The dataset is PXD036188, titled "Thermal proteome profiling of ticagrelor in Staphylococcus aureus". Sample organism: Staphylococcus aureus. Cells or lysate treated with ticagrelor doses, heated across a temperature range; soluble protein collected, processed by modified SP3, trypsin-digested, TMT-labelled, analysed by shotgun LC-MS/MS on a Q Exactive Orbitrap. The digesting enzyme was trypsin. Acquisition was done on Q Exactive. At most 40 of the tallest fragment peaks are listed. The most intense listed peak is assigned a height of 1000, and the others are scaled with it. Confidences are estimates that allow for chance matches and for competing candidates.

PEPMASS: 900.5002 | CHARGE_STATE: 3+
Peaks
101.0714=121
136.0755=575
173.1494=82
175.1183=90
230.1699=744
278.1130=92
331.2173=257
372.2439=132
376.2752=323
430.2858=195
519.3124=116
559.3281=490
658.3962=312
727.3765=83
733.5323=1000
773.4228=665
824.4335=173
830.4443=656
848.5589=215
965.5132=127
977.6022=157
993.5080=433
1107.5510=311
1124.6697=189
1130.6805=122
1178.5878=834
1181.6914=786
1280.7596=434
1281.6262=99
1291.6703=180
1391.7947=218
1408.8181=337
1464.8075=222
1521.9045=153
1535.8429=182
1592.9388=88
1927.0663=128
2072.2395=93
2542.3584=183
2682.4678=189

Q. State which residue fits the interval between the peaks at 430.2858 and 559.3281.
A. Peak-to-peak difference 129.0423; matches glutamate (E), residue mass 129.0426.

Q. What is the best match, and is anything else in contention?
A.
1. (tmt)-TVEVDGYNAIQVGFEDK(tmt)K(tmt) (confidence 99%)

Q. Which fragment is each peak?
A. [(101.0714, "imm. Q"), (136.0755, "imm. Y"), (230.1699, "cleaved tag"), (278.1130, "internal YN"), (331.2173, "b1"), (376.2752, "y1"), (430.2858, "b2"), (559.3281, "b3"), (658.3962, "b4"), (733.5323, "y2"), (773.4228, "b5"), (830.4443, "b6"), (848.5589, "y3"), (965.5132, "a7"), (977.6022, "y4"), (993.5080, "b7"), (1107.5510, "b8"), (1124.6697, "y5"), (1178.5878, "b9"), (1181.6914, "y6"), (1280.7596, "y7"), (1291.6703, "b10"), (1391.7947, "y8-NH3"), (1408.8181, "y8"), (1521.9045, "y9"), (1592.9388, "y10"), (1927.0663, "y13")]

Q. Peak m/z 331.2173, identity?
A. Peak m/z 331.2173 -> b1: the first residue (T), charge 1+.